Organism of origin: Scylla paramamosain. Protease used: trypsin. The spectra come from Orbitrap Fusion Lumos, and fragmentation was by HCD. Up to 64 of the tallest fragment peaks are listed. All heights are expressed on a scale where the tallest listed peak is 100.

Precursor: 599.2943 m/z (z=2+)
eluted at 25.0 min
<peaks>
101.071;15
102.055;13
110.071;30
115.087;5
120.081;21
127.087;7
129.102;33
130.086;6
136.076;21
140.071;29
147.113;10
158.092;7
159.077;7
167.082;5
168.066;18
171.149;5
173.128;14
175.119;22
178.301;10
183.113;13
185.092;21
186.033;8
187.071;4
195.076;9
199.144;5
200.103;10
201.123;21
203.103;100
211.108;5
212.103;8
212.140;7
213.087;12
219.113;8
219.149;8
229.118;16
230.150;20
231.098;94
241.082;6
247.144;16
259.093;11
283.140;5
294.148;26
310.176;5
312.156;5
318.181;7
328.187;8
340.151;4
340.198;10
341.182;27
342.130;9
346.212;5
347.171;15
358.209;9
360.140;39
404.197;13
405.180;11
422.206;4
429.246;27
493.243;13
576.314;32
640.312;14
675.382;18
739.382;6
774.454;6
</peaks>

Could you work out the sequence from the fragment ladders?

For precursor m/z 599.2943 and charge 2+: neutral mass 1196.574 Da.

From a start of water plus a proton (19.018), the y ions read from the C-terminal end:
y1 147.113: +128.095 = K
y2 294.148: +147.035 = M(+15.99)
y3 422.206: +128.058 = Q
y4 493.243: +71.037 = A
y5 640.312: +147.069 = F
y6 739.382: +99.070 = V
Delta (MH+ - last y): 458.20 = a stretch of undetermined residues

The b-ion series, read from the N-terminus, with a start of 1.007 (one proton):
b2 231.098: +230.091 = a gap consistent with E + T, or M + V
b3 360.140: +129.042 = E

Joining the ladders at b 360.140 and y 739.382: 99.07 = V

So far the sequence reads (230.091 Da)EVVFAQM(ox)K, with masses in place of the unread parts.

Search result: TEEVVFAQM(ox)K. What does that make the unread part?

The gap of 230.091 is TE, calculated 230.090.
The peptide's calculated mass is 1196.575 Da.

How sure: 99%
Labelled peaks:
| m/z | ion |
|---|---|
| 101.071 | Imm-Q |
| 102.055 | Imm-E |
| 120.081 | Imm-F |
| 129.102 | y1-H2O |
| 130.086 | y1-NH3 |
| 147.113 | y1 |
| 203.103 | a2 |
| 213.087 | b2-H2O |
| 230.150 | y2-CH4SO |
| 231.098 | b2 |
| 294.148 | y2 |
| 310.176 | int EVV-H2O |
| 318.181 | int VFA |
| 328.187 | int EVV |
| 342.130 | b3-H2O |
| 346.212 | int VVF |
| 347.171 | int FAQ |
| 358.209 | y3-CH4SO |
| 360.140 | b3 |
| 404.197 | y3-H2O |
| 405.180 | y3-NH3 |
| 422.206 | y3 |
| 429.246 | y4-CH4SO |
| 493.243 | y4 |
| 576.314 | y5-CH4SO |
| 640.312 | y5 |
| 675.382 | y6-CH4SO |
| 739.382 | y6 |
| 774.454 | y7-CH4SO |